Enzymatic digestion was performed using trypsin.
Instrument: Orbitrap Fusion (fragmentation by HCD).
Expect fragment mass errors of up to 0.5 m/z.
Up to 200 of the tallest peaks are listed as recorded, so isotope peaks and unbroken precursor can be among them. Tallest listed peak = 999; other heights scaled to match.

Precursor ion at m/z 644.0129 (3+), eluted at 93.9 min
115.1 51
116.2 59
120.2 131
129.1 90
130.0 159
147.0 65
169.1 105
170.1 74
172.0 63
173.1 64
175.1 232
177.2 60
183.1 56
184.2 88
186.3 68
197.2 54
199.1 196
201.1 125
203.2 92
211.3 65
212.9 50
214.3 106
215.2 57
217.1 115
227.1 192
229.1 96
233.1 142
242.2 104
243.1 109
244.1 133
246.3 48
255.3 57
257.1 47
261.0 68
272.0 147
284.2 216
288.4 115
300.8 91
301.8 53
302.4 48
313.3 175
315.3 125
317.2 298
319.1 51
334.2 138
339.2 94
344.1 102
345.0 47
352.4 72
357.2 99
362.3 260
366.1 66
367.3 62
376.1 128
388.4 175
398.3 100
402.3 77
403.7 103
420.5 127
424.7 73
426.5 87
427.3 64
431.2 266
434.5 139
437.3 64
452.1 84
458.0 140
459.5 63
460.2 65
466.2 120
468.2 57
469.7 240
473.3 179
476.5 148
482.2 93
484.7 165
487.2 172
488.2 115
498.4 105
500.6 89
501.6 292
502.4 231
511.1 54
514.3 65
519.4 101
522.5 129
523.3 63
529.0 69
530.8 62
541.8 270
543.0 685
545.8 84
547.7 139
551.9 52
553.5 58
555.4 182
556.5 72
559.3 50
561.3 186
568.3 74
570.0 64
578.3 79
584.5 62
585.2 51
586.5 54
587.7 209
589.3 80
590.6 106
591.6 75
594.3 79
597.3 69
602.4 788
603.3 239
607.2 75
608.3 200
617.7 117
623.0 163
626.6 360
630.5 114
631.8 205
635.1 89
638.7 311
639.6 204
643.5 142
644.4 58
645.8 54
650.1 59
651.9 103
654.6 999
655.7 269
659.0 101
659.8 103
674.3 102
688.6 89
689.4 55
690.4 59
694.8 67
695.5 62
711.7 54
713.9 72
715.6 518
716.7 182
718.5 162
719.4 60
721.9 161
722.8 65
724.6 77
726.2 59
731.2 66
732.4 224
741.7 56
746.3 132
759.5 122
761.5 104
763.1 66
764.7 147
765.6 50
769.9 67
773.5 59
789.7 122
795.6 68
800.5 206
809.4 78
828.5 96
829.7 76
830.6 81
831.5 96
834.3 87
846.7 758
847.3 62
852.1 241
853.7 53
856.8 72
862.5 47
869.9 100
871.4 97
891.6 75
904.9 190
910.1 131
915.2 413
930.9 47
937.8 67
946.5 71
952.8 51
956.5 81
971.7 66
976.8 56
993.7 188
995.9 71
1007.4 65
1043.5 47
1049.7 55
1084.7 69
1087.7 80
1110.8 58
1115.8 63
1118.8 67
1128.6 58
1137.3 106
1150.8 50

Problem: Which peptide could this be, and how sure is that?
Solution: GRVPMLPWM(ox)MLTLAAAR [0.98]

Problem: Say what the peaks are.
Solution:
- b6, 654.6
- y6, 602.4
- y8, 846.7
- b9^2+, 543.0
- y7, 715.6
- a6, 626.6
- y3, 317.2
- y5, 501.6
- b6 M+1, 655.7
- b8^2+, 469.7
- y6 M+1, 603.3
- y9, 993.7
- y7 M+1, 716.7
- b3, 313.3
- y4, 388.4
- y10^2+, 590.6
- b2, 214.3
- b9, 1084.7
- b8, 937.8
- y2, 246.3

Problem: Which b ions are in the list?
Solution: b2, b3, b6, b8 and b9.

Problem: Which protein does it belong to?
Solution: CoA ester lyase (BK022_19255, A0A1S1P2F1), residues 170 to 186.

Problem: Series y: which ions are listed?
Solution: y2, y3, y4, y5, y6, y7, y8, y9 and y10.